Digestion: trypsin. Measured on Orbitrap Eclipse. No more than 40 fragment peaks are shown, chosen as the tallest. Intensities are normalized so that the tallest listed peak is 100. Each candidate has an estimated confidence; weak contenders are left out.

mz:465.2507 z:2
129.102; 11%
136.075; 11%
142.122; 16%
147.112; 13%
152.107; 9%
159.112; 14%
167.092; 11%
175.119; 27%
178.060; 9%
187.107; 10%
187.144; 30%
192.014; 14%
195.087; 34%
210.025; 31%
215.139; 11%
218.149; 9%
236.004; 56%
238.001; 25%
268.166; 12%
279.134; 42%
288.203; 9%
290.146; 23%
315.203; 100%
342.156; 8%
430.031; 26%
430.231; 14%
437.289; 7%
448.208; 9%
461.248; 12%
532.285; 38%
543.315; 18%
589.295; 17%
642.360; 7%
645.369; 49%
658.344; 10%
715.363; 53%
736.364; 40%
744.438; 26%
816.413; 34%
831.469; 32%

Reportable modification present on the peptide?
No, there is none to report.

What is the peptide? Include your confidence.
LTGDIDPAK (almost certain)

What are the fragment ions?
147.112 is y1; 218.149 is y2; 315.203 is y3; 430.231 is y4; 543.315 is y5; 658.344 is y6; 715.363 is y7; 816.413 is y8; 215.139 is b2; 129.102 is y1-H2O; 187.144 is a2

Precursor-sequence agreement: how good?
theoretical_mz=465.2506; error=+0.3 ppm.

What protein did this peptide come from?
Lipoprotein LpqN (lpqN, O53780), residues 128 to 136.

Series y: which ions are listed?
y1, y2, y3, y4, y5, y6, y7 and y8.